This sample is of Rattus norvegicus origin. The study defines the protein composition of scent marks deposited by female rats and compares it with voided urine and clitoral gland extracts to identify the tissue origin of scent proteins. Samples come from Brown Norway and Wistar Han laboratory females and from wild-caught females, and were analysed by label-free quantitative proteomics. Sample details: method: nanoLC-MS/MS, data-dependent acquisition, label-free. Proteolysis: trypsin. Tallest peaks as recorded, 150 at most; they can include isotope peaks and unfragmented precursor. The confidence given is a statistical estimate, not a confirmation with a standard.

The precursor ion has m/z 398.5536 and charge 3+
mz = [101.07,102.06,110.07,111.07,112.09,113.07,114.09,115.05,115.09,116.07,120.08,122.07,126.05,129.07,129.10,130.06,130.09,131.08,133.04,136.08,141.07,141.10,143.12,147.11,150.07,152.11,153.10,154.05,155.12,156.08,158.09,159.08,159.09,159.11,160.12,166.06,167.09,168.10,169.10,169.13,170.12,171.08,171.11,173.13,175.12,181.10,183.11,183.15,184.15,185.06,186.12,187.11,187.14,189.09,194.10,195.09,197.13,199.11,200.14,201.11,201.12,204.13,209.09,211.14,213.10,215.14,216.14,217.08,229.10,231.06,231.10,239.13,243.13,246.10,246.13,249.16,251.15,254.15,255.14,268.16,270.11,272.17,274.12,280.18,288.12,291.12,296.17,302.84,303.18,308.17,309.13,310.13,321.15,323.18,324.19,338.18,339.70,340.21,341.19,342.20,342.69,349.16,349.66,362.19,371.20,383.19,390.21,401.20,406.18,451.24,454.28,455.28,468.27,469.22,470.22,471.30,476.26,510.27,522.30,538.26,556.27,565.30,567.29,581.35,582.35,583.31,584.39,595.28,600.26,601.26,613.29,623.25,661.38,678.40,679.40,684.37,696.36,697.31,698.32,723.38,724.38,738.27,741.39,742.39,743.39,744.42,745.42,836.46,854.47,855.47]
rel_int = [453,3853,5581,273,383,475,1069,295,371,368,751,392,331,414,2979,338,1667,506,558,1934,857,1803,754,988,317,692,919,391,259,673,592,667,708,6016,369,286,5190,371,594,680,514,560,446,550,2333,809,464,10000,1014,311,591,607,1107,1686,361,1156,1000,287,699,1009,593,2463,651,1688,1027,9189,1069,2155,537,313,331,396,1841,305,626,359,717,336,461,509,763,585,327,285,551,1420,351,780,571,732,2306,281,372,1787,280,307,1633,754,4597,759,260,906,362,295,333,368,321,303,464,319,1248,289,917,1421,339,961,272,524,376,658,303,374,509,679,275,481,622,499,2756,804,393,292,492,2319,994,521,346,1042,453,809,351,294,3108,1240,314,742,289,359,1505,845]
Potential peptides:
1) LEPLGTELH(cam)K (0.70)
2) LEPLGTELHK(cam) (0.05)
Too few site-determining ions to place the modification firmly.
Peaks accounted for under the best match:
102.06: imm. E
110.07: imm. H
111.07: imm. H M+1
129.10: y1-H2O
130.09: y1-NH3
147.11: y1
215.14: a2
216.14: a2 M+1
243.13: b2
268.16: int(PLG)
270.11: int(GTE-H2O)
288.12: int(GTE)
323.18: y2-H2O
324.19: y2-H2O M+1
341.19: y2
342.20: y2 M+1
342.69: y5++
362.19: y6-H2O++
371.20: y6++
401.20: int(LGTE)
454.28: y3
455.28: y3 M+1
476.26: y8++
538.26: int(TELH(cam))
565.30: y4-H2O
583.31: y4
684.37: y5
723.38: y6-H2O
724.38: y6-H2O M+1
741.39: y6
742.39: y6 M+1
743.39: y6 M+2
836.46: y7-H2O
854.47: y7
855.47: y7 M+1